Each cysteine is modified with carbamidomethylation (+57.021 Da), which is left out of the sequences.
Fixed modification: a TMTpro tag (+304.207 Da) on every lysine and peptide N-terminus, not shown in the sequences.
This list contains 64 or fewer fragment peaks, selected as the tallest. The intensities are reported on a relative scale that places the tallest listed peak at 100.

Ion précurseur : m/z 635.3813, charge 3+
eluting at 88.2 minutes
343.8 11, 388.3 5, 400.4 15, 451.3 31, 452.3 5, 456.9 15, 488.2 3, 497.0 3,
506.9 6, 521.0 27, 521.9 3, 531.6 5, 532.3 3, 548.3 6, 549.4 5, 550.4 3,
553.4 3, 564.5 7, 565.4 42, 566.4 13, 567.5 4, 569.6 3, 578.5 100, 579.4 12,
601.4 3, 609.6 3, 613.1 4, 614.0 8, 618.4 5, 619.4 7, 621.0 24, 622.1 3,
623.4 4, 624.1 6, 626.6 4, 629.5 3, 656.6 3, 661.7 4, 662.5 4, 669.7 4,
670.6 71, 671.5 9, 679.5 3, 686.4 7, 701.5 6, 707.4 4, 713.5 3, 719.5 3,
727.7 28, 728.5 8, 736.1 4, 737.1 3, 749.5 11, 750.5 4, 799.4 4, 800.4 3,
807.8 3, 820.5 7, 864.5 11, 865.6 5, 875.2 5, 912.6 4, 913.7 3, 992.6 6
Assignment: MLHLLQDLANK
P(correct): 99%
Modified residues: only the fixed ones
Elemental formula: C73[13C]14H148N18[15N]4O22S
Calculated mass: 1903.1210 Da
Source protein: Isoleucine--tRNA ligase, mitochondrial (IARS2, Q9NSE4)
Residues: 759-769
Protein's organism: Homo sapiens
Measured neutral mass: 1903.122 Da
Specificity: one end was not made by the enzyme
Residues the ladder does not order: M1-H3, L8-A9
Assignments:
ion	m/z
b3++	343.8
b4++	400.4
y1	451.3
y1 iso1	452.3
b5++	456.9
b6++	521.0
y2-NH3	548.3
y7++	553.4
y2	565.4
y2 iso1	566.4
b7++	578.5
y3-H2O	618.4
y3-NH3	619.4
b9++	670.6
b3	686.4
b10++	727.7
y4	749.5
y4 iso1	750.5
y5	864.5
y5 iso1	865.6
b5	912.6
b5 iso1	913.7
y6	992.6

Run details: This sample is of Homo sapiens origin. Sample conditions: material: retina (macular punch inferior to fovea); mixed in multiplex: post-mortem interval 12 h and 18 h, 7 donors; fraction: high pH fraction 40% acetonitrile. Protein digestion was performed with trypsin. Run on Orbitrap Eclipse, fragmented with CID. Fragment m/z values are accurate only to about 0.5.